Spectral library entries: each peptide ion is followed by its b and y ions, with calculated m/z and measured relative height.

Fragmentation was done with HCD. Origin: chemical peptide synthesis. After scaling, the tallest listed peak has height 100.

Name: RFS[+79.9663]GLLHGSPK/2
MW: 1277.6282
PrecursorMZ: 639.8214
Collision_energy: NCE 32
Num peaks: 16
147.113 20 y(1)
244.166 100 y(2)
304.177 12 b(2)
331.198 16 y(3)
388.219 23 y(4)
446.215 6 b(7)^2+
474.726 8 b(8)^2+
518.242 9 b(9)^2+
525.278 13 y(5)
638.362 8 y(6)
641.281 6 b(5)
754.365 11 b(6)
808.468 13 y(8)
891.424 8 b(7)
948.445 3 b(8)
1035.477 8 b(9)

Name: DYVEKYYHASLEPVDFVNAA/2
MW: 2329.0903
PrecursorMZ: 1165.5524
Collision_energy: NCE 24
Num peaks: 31
275.135 11 y(3)
279.098 10 b(2)
374.203 4 y(4)
378.166 9 b(3)
507.209 8 b(4)
521.272 16 y(5)
635.304 4 b(5)
636.299 6 y(6)
749.846 5 b(12)^2+
798.367 11 b(6)
832.420 84 y(8)
847.907 6 b(14)^2+
848.404 3 y(15)^2+
905.420 34 b(15)^2+
912.452 5 y(16)^2+
961.463 28 y(9)
976.973 6 y(17)^2+
978.954 42 b(16)^2+
1026.507 4 y(18)^2+
1028.489 83 b(17)^2+
1074.547 3 y(10)
1085.510 63 b(18)^2+
1098.489 19 b(8)
1108.039 12 y(19)^2+
1121.029 100 b(19)^2+
1161.579 9 y(11)
1169.526 23 b(9)
1232.616 5 y(12)
1256.558 4 b(10)
1369.642 14 b(11)
1498.685 18 b(12)

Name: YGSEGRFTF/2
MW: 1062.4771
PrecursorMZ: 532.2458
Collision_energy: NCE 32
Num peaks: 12
166.086 30 y(1)
221.092 34 b(2)
267.134 8 y(2)
308.124 6 b(3)
570.303 3 y(4)
627.325 47 y(5)
650.289 6 b(6)
756.367 22 y(6)
797.358 3 b(7)
843.400 58 y(7)
898.405 3 b(8)
900.421 100 y(8)

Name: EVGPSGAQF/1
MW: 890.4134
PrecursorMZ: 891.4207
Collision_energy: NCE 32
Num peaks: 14
166.086 7 y(1)
229.118 4 b(2)
286.140 8 b(3)
294.145 48 y(2)
365.182 20 y(3)
422.203 10 y(4)
470.225 8 b(5)
509.235 55 y(5)
527.246 11 b(6)
598.283 34 b(7)
606.288 78 y(6)
663.310 100 y(7)
726.342 12 b(8)
762.378 5 y(8)

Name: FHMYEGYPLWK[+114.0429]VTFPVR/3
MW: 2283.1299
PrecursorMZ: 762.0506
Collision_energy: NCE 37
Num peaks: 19
175.119 29 y(1)
285.135 68 b(2)
371.240 35 y(3)
416.175 39 b(3)
464.687 4 b(7)^2+
518.309 27 y(4)
573.825 6 y(8)^2+
579.238 6 b(4)
619.356 79 y(5)
678.893 5 y(10)^2+
708.281 5 b(5)
718.425 100 y(6)
765.302 28 b(6)
928.366 52 b(7)
960.562 62 y(7)
1138.503 9 b(9)
1146.642 49 y(8)
1259.726 13 y(9)
1356.779 22 y(10)

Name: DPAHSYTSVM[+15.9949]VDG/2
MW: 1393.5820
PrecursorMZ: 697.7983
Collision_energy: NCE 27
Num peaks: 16
191.066 24 y(2)
284.124 4 b(3)
290.135 28 y(3)
421.183 20 b(4)
430.183 7 b(8)^2+
437.170 29 y(4)
479.717 34 b(9)^2+
508.215 9 b(5)
553.235 100 b(10)^2+
602.769 11 b(11)^2+
671.278 12 b(6)
772.326 22 b(7)
859.358 23 b(8)
958.427 61 b(9)
1105.462 80 b(10)
1204.530 7 b(11)

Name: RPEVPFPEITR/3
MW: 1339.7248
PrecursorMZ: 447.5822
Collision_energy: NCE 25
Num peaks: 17
175.119 2 y(1)
241.640 2 b(4)^2+
254.161 1 b(2)
276.167 4 y(2)
290.166 31 b(5)^2+
308.177 76 y(5)^2+
363.700 2 b(6)^2+
383.204 7 b(3)
389.251 12 y(3)
430.237 3 y(7)^2+
482.272 91 b(4)
518.293 16 y(4)
579.325 3 b(5)
615.346 100 y(5)
726.393 43 b(6)
762.414 4 y(6)
859.467 2 y(7)

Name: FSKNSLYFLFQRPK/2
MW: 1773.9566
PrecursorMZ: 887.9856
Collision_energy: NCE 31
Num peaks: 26
147.113 2 y(1)
235.108 6 b(2)
244.166 17 y(2)
363.203 13 b(3)
400.267 21 y(3)
477.246 35 b(4)
528.325 24 y(4)
564.278 13 b(5)
624.327 2 b(10)^2+
649.866 3 y(10)^2+
675.394 53 y(5)
677.362 20 b(6)
688.356 24 b(11)^2+
706.888 9 y(11)^2+
766.406 10 b(12)^2+
770.935 34 y(12)^2+
788.478 44 y(6)
814.451 19 y(13)^2+
840.425 15 b(7)
935.546 79 y(7)
987.493 8 b(8)
1098.609 100 y(8)
1211.693 35 y(9)
1298.726 52 y(10)
1412.769 56 y(11)
1531.806 6 b(12)

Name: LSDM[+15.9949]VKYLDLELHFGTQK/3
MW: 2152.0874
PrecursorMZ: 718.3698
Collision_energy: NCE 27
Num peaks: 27
147.113 5 y(1)
201.123 3 b(2)
359.188 3 y(6)^2+
415.730 5 y(7)^2+
433.241 3 y(4)
536.793 4 y(9)^2+
562.254 1 b(5)
580.309 5 y(5)
662.329 1 b(11)^2+
690.349 1 b(6)
717.368 4 y(6)
718.871 100 b(12)^2+
732.380 2 y(12)^2+
787.400 2 b(13)^2+
796.428 3 y(13)^2+
830.452 3 y(7)
853.412 1 b(7)
860.934 1 b(14)^2+
889.445 2 b(15)^2+
919.479 2 y(15)^2+
959.495 3 y(8)
976.993 1 y(16)^2+
1003.998 2 b(17)^2+
1020.509 2 y(17)^2+
1072.579 1 y(9)
1081.523 3 b(9)
1323.650 2 b(11)

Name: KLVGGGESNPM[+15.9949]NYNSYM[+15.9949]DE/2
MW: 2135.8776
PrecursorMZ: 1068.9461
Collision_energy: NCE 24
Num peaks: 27
242.186 4 b(2)
341.255 25 b(3)
398.276 4 b(4)
410.123 61 y(3)
455.298 3 b(5)
512.319 3 b(6)
573.186 29 y(4)
641.362 17 b(7)
660.218 23 y(5)
682.319 4 b(13)^2+
728.394 16 b(8)
774.261 27 y(6)
782.857 7 b(15)^2+
842.437 100 b(9)
864.388 7 b(16)^2+
937.324 15 y(7)
937.906 22 b(17)^2+
939.489 3 b(10)
995.419 15 b(18)^2+
1051.367 15 y(8)
1086.525 18 b(11)
1200.568 16 b(12)
1295.455 32 y(10)
1363.631 18 b(13)
1409.498 3 y(11)
1477.674 8 b(14)
1564.706 3 b(15)

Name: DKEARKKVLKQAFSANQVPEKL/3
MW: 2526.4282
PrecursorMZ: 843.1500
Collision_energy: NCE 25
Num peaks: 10
260.197 15 y(2)
486.292 62 y(4)
598.877 23 b(10)^2+
662.907 15 b(11)^2+
698.425 23 b(12)^2+
771.959 15 b(13)^2+
850.994 8 b(15)^2+
972.045 15 b(17)^2+
1021.579 100 b(18)^2+
1134.627 15 b(20)^2+

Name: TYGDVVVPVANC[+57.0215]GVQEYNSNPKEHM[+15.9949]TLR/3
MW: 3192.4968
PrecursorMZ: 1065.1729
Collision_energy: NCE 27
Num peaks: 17
175.119 1 y(1)
265.118 5 b(2)
437.167 9 b(4)
536.235 10 b(5)
635.304 17 b(6)
673.345 2 y(5)
734.372 9 b(7)
959.957 1 y(16)^2+
1027.535 2 y(8)
1039.973 1 y(17)^2+
1096.994 3 y(18)^2+
1132.513 7 y(19)^2+
1182.047 2 y(20)^2+
1230.573 100 y(21)^2+
1280.108 24 y(22)^2+
1329.642 13 y(23)^2+
1379.176 1 y(24)^2+

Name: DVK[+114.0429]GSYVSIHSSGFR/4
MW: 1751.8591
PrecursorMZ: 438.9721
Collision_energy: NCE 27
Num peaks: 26
175.119 7 y(1)
215.103 20 b(2)
229.124 10 b(3)^2+
330.510 3 y(9)^3+
345.670 69 y(6)^2+
379.209 4 y(3)
384.865 2 y(10)^3+
402.212 15 y(7)^2+
445.728 100 y(8)^2+
457.241 6 b(3)
466.241 15 y(4)
495.262 82 y(9)^2+
513.595 45 y(13)^3+
514.262 18 b(4)
546.618 3 y(14)^3+
553.273 61 y(5)
576.793 34 y(10)^2+
601.294 8 b(5)
620.309 12 y(11)^2+
648.820 26 y(12)^2+
690.332 49 y(6)
716.347 2 b(13)^2+
764.357 11 b(6)
803.416 8 y(7)
890.448 23 y(8)
989.516 3 y(9)